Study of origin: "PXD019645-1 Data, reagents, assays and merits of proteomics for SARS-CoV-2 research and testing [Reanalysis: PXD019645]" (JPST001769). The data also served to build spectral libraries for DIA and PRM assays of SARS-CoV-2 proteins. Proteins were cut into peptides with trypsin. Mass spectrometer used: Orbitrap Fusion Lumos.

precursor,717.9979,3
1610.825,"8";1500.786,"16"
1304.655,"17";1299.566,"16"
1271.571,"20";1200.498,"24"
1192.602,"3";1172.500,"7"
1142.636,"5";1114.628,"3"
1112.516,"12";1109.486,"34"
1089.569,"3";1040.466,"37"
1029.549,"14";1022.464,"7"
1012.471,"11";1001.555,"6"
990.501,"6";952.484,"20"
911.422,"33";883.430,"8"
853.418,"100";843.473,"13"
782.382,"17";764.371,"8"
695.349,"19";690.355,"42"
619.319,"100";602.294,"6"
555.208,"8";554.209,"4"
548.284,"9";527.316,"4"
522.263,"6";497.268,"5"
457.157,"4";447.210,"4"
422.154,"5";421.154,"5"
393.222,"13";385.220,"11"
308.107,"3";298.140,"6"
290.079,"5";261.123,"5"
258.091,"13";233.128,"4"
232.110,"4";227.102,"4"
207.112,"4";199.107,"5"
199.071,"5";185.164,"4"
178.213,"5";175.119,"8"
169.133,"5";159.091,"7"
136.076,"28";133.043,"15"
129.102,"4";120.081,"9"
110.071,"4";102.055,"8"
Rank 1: RLDYFSEEC(+57.02)VYAPEAFR - firm
Modifications: carbamidomethylation on C9
Error: -0.6 ppm
Explained intensity: 73%
Bonds covered: 13 of 16
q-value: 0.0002
Order taken from the database: R1-D3, A15-F16
Identified fragments: 175.119 (y1), 393.222 (y3), 522.263 (y4), 619.319 (y5), 690.355 (y6), 853.418 (y7), 952.484 (y8), 1112.516 (y9), 385.220 (b3), 548.284 (b4), 695.349 (b5), 782.382 (b6), 911.422 (b7), 1040.466 (b8), 1200.498 (b9), 1299.566 (b10), 602.294 (y5-NH3), 764.371 (b6-H2O), 447.210 (b7-H2O++), 1022.464 (b8-H2O), 883.430 (a7), 1012.471 (a8), 1172.500 (a9), 1271.571 (a10), 199.107 (int(PE-CO)), 227.102 (int(PE)), 290.079 (int(EC(+57.02))), 298.140 (int(APE)), 102.055 (E immonium), 120.081 (F immonium), 133.043 (C(cam) immonium), 136.076 (Y immonium)
Likely co-fragmented peptide: LIRPEYAWIVQPVSGAVYDRPGASPK/4 at m/z 718.14, with 843.473 (b7), 990.501 (y9), 1029.549 (b8), 1089.569 (y10), 1142.636 (b9), 1304.655 (y13), 1500.786 (y15)